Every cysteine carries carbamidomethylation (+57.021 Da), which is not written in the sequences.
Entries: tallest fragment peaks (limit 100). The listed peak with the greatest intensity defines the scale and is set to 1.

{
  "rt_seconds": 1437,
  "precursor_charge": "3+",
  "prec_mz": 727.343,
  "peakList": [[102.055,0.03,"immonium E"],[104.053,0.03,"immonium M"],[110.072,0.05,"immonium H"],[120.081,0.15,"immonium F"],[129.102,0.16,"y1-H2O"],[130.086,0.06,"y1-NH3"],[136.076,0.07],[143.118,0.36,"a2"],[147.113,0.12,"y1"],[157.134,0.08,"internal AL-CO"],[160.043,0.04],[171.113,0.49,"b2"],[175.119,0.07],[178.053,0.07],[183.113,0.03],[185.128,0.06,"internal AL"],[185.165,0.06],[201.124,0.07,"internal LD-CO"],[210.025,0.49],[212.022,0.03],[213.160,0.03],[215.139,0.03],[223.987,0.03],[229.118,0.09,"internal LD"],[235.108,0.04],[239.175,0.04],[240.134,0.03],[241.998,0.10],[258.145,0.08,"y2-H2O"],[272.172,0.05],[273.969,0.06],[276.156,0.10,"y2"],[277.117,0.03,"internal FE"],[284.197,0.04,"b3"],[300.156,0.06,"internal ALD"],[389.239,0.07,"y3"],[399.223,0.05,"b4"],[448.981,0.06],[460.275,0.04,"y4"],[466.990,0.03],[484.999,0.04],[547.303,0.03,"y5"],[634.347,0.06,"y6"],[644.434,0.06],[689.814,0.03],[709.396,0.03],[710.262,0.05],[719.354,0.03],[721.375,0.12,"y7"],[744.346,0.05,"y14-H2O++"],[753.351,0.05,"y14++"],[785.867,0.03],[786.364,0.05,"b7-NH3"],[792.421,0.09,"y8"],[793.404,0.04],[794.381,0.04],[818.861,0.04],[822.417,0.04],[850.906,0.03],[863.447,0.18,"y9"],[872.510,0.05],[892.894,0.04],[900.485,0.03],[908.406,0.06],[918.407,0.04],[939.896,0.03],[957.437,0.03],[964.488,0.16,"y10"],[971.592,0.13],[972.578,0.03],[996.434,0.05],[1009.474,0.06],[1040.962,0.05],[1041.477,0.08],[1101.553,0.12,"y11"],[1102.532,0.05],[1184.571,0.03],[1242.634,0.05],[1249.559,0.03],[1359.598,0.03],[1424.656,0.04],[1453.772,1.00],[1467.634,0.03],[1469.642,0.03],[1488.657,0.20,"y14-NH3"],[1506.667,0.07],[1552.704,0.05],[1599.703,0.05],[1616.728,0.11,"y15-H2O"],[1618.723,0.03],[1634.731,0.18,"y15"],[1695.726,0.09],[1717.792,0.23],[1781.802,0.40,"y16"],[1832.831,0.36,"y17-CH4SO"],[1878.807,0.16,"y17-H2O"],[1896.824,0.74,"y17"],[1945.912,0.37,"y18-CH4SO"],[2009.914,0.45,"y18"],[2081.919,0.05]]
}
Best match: VALDFEQEM(ox)HTAASSSALEK (0.99)
Modifications: oxidation on M9; Chemical formula: C92H146N24O35S; Bond coverage: 16 of 19; Measured neutral mass: 2179.007 Da; Residues whose order the peaks leave open: V1-A2, Q7-M9

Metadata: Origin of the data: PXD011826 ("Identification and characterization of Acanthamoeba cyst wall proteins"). Organism of origin: Acanthamoeba castellanii str. Neff. Sample conditions: strain: Neff; material: purified mature cyst walls. Digestion: trypsin.